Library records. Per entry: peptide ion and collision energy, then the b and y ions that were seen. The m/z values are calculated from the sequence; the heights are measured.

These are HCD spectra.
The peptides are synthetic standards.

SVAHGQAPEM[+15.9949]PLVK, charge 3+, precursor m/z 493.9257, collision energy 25
415.228 = 100.00 <y7++>
651.321 = 58.01 <b7>
829.449 = 54.88 <y7>
647.335 = 44.51 <y12++>
580.284 = 26.27 <b6>
456.318 = 18.41 <y4>
732.396 = 14.86 <y6>
603.353 = 14.18 <y5>
187.108 = 10.06 <b2>
326.164 = 8.91 <b7++>
450.747 = 8.11 <y8++>
374.690 = 6.14 <b8++>
290.646 = 5.88 <b6++>
147.113 = 5.77 <y1>
512.729 = 4.43 <b10++>
1085.566 = 4.24 <y10>
877.416 = 3.85 <b9>
439.212 = 3.77 <b9++>
246.181 = 3.52 <y2>
696.869 = 3.41 <y13++>
395.204 = 3.35 <b4>
611.816 = 3.03 <y11++>
900.486 = 2.41 <y8>
1024.452 = 2.14 <b10>
617.798 = 1.64 <b12++>
302.180 = 1.54 <y5++>
452.225 = 1.40 <b5>
228.663 = 1.07 <y4++>
561.256 = 1.02 <b11++>
359.265 = 0.61 <y3>
667.332 = 0.49 <b13++>
1028.544 = 0.43 <y9>
258.145 = 0.43 <b3>

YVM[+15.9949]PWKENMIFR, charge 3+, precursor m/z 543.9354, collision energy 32
610.816 = 100.00 <y9++>
937.492 = 53.47 <y7>
809.397 = 49.34 <y6>
684.334 = 46.17 <y10++>
263.139 = 43.41 <b2>
562.289 = 27.39 <y8++>
680.355 = 25.61 <y5>
322.187 = 23.55 <y2>
435.271 = 22.02 <y3>
410.174 = 18.51 <b3>
1123.572 = 16.14 <y8>
175.119 = 16.04 <y1>
469.250 = 15.94 <y7++>
566.312 = 15.33 <y4>
1220.625 = 8.92 <y9>
733.868 = 4.68 <y11++>
693.307 = 1.56 <b5>
950.444 = 0.93 <b7>
283.660 = 0.82 <y4++>

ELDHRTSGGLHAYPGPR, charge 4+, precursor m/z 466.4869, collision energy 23
426.246 = 100.00 <y4>
540.938 = 38.16 <y15+++>
502.596 = 25.93 <y14+++>
425.546 = 23.72 <b12+++>
213.627 = 21.23 <y4++>
479.901 = 20.00 <b13+++>
401.867 = 17.08 <b11+++>
589.309 = 16.74 <y5>
637.815 = 16.74 <b12++>
602.297 = 13.66 <b11++>
660.346 = 9.84 <y6>
578.633 = 7.35 <y16+++>
533.767 = 6.79 <b10++>
420.204 = 6.63 <b7++>
456.909 = 5.22 <y13+++>
606.810 = 4.28 <y12++>
329.193 = 4.12 <y3>
295.158 = 3.80 <y5++>
719.347 = 3.63 <b13++>
556.286 = 2.56 <y11++>
399.206 = 2.31 <y7++>
243.134 = 2.10 <b2>
272.172 = 1.73 <y2>
512.770 = 1.49 <y10++>
358.161 = 1.42 <b3>
175.119 = 1.34 <y1>
448.715 = 1.31 <b8++>
477.225 = 1.28 <b9++>
1066.528 = 1.11 <b10>
484.259 = 0.91 <y9++>
330.677 = 0.66 <y6++>
404.876 = 0.62 <y12+++>

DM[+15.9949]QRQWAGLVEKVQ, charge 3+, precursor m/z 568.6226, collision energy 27
602.351 = 100.00 <y5>
772.456 = 86.28 <y7>
503.282 = 80.37 <y4>
466.706 = 56.84 <b7++>
431.187 = 53.08 <b6++>
495.217 = 44.17 <b8++>
675.288 = 33.08 <b5>
989.426 = 29.59 <b8>
374.240 = 28.64 <y3>
301.679 = 21.75 <y5++>
843.493 = 19.43 <y8>
551.759 = 16.97 <b9++>
715.435 = 14.67 <y6>
147.076 = 14.34 <y1>
338.148 = 14.20 <b5++>
861.367 = 13.73 <b6>
721.399 = 13.66 <y12++>
932.404 = 12.27 <b7>
263.070 = 11.84 <b2>
246.145 = 11.20 <y2>
358.221 = 11.10 <y6++>
1102.510 = 9.66 <b9>
657.370 = 4.89 <y11++>
779.396 = 4.87 <b13++>
547.229 = 4.85 <b4>
386.732 = 3.28 <y7++>
601.293 = 2.84 <b10++>
422.250 = 2.48 <y8++>
391.128 = 1.96 <b3>
1029.573 = 1.82 <y9>
274.118 = 1.34 <b4++>
515.290 = 1.26 <y9++>
1201.578 = 1.05 <b10>
1330.621 = 1.05 <b11>
665.814 = 0.50 <b11++>

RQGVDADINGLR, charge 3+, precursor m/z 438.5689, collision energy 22
459.267 = 100.00 <y4>
742.348 = 95.85 <b7>
556.284 = 34.84 <b5>
345.224 = 28.22 <y3>
572.352 = 24.00 <y5>
687.378 = 18.88 <y6>
441.257 = 18.49 <b4>
627.321 = 15.87 <b6>
371.678 = 10.43 <b7++>
855.432 = 8.97 <b8>
286.679 = 8.43 <y5++>
342.188 = 6.69 <b3>
314.164 = 4.97 <b6++>
175.119 = 4.58 <y1>
285.167 = 4.44 <b2>
758.416 = 4.17 <y7>
278.646 = 4.03 <b5++>
873.442 = 3.99 <y8>
230.137 = 2.96 <y4++>
428.220 = 2.62 <b8++>
288.203 = 2.18 <y2>
344.193 = 1.61 <y6++>
221.132 = 1.59 <b4++>
379.711 = 1.57 <y7++>
437.225 = 1.02 <y8++>
513.752 = 0.91 <b10++>
485.241 = 0.43 <b9++>

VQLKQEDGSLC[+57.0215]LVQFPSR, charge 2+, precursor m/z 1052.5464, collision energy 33
228.134 = 100.00 <b2>
1263.651 = 62.74 <y11>
359.204 = 52.93 <y3>
506.272 = 39.45 <y4>
634.331 = 38.77 <y5>
1378.678 = 34.89 <y12>
882.441 = 34.03 <y15++>
1507.721 = 33.45 <y13>
1006.514 = 26.76 <y8>
733.399 = 24.27 <y6>
341.218 = 22.96 <b3>
1635.780 = 22.84 <y14>
597.372 = 22.79 <b5>
938.983 = 20.87 <y16++>
1119.598 = 15.82 <y9>
846.483 = 15.72 <y7>
841.441 = 15.56 <b7>
726.414 = 10.92 <b6>
175.119 = 9.36 <y1>
1206.630 = 8.76 <y10>
873.448 = 5.56 <b15++>
1371.694 = 4.67 <b12>
1003.012 = 4.28 <y17++>
1763.875 = 3.99 <y15>
469.313 = 2.42 <b4>
1098.579 = 1.90 <b10>
1876.959 = 1.83 <y16>
985.495 = 1.53 <b9>
262.151 = 1.35 <y2>